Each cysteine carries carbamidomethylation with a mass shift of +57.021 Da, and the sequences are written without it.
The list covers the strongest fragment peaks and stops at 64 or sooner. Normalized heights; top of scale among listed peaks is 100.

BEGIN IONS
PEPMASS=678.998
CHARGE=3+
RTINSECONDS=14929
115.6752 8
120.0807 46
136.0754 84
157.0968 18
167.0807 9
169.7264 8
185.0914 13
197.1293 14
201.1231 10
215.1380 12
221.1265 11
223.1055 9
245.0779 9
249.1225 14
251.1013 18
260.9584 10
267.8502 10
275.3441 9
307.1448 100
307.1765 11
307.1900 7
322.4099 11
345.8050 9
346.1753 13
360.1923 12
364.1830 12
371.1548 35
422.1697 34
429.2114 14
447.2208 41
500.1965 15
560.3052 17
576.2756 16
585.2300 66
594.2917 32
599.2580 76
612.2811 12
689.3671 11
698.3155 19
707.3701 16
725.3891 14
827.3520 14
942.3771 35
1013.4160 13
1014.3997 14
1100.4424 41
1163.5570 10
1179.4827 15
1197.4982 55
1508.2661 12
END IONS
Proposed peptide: ISYLTFLPSADEIYDCK
Reliability: confident
Mods: only the fixed ones; Explained intensity: 76%; Bonds covered: 12 of 16; Protein: HLA class II histocompatibility antigen, DQ alpha 2 chain (HLA-DQA2, P01906); Location: 174-190; Order taken from the database: I1-S2, L4-F6, C16-K17
Fragment assignments: 120.0807 [Imm-F]; 136.0754 [Imm-Y]; 157.0968 [int. PS-CO]; 167.0807 [int. PS-H2O]; 185.0914 [int. PS]; 197.1293 [int. LT-H2O]; 201.1231 [b2]; 215.1380 [int. LT]; 221.1265 [int. TF-CO]; 223.1055 [int. SY-CO]; 249.1225 [int. TF]; 251.1013 [int. SY]; 307.1448 [y2]; 346.1753 [b3-H2O]; 364.1830 [b3]; 371.1548 [int. PSAD]; 422.1697 [y3]; 500.1965 [int. PSADE]; 560.3052 [b5-H2O]; 585.2300 [y4]; 599.2580 [y10++]; 698.3155 [y5]; 707.3701 [b6-H2O]; 725.3891 [b6]; 827.3520 [y6]; 942.3771 [y7]; 1013.4160 [y8]; 1100.4424 [y9]; 1179.4827 [y10-H2O]; 1197.4982 [y10]

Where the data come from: The sample was obtained from Homo sapiens. Experimental condition: fraction: 05. For digestion, trypsin was used. Ions fragmented via HCD.